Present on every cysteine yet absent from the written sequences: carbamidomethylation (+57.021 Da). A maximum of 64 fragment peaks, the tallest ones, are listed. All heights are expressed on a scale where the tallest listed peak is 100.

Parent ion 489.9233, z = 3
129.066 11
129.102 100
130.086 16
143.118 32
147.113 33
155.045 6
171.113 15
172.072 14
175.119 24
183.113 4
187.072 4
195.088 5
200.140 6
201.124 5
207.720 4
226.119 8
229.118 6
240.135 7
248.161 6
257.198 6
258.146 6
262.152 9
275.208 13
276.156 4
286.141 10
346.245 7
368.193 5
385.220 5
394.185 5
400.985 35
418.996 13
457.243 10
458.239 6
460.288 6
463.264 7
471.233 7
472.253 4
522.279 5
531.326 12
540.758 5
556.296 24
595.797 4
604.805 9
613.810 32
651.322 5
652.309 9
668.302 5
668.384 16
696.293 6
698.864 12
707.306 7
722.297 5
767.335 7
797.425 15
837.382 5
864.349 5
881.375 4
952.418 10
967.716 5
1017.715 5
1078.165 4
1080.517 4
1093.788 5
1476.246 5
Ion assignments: {"b2": 129.066, "y1-H2O": 129.102, "y1-NH3": 130.086, "y1": 147.113, "y2-H2O": 257.198, "y2": 275.208, "int. GID": 286.141, "y3": 346.245, "int. ANAK": 385.220, "int. HANA": 394.185, "y4": 460.288, "y8 2+": 463.264, "y5": 531.326, "y10 2+": 556.296, "y11-H2O 2+": 604.805, "y11 2+": 613.810, "y6": 668.384, "y13 2+": 698.864, "y7": 797.425}
Proposed sequence: AGIDGEKEHANAKK (0.99)
Calculated monoisotopic mass: 1466.7478 Da
Share of listed intensity explained: 49%
Cleavages seen: 12 of 13
Organism: Homo sapiens
Measured neutral mass: 1466.748 Da
Order not shown by the fragments: G5-E6

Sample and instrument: The sample originates from Homo sapiens. Recorded for this sample: clinical group: histologically normal; time: fetal; material: liver; extract: basic reversed-phase peptide fractionation; method: basic reversed-phase fractionation, LTQ Orbitrap Elite; fraction: 13. Method used for fragmentation: HCD.